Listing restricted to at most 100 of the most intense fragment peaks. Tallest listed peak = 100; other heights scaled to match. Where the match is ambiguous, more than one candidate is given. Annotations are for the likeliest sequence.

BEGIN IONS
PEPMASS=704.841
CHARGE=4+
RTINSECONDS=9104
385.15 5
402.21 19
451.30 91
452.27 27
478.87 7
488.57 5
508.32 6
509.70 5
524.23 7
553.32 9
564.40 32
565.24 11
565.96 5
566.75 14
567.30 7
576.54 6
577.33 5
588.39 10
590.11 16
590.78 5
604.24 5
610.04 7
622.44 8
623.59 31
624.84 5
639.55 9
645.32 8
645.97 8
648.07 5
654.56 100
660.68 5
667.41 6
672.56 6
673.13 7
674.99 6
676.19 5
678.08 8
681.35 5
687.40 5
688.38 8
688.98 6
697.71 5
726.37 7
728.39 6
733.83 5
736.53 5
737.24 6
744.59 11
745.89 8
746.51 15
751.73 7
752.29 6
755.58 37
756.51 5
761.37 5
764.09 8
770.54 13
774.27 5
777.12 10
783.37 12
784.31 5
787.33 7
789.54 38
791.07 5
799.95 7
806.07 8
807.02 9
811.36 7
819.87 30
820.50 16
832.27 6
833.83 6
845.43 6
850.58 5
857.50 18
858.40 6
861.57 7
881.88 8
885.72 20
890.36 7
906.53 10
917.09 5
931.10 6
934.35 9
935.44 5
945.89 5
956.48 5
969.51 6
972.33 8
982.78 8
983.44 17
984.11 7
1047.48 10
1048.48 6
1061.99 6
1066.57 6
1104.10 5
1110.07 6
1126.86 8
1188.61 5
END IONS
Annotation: b(4) (402.21) | y(1) (451.30) | y(1) M+1 (452.27) | y(2) (564.40) | y(2) M+1 (565.24) | b(6) (588.39) | b(11)++ or y(9)++ (654.56) | b(13)-H2O++ or y(11)-H2O++ (746.51) | y(11)++ or b(13)++ (755.58) | b(7) (774.27) | y(12)++ (819.87) | y(13)++ (885.72) | b(8) (934.35) | b(8) M+1 (935.44) | b(9) (1047.48) | b(9) M+1 (1048.48) | b(20)++ (1126.86)
Plausible peptides: {"(+42.01)-SSNAGEWC(+57.02)LMESDPGVFTELIK(+304.21)": "almost certain, 99%"}
Modified residues: acetylation on the N-terminus, carbamidomethylation on C8 and a TMTpro tag on K22; Calculated monoisotopic mass: 2815.3369 Da; Bond coverage: 8 of 21; Species: Mus musculus; Neutral mass: 2815.335 Da; Residues whose order the peaks leave open: S1-A4, G5-E6, E11-L20

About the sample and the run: In terms of species, the sample is from Mus musculus. Sample details: material: retina; mixed conditions: nine mouse strains at 4, 12 and 18 months, both sexes, plus pooled carrier channel. The digest was prepared with trypsin. Spectra from Orbitrap Eclipse, fragmentation method CID. Expect fragment mass errors of up to 0.5 m/z.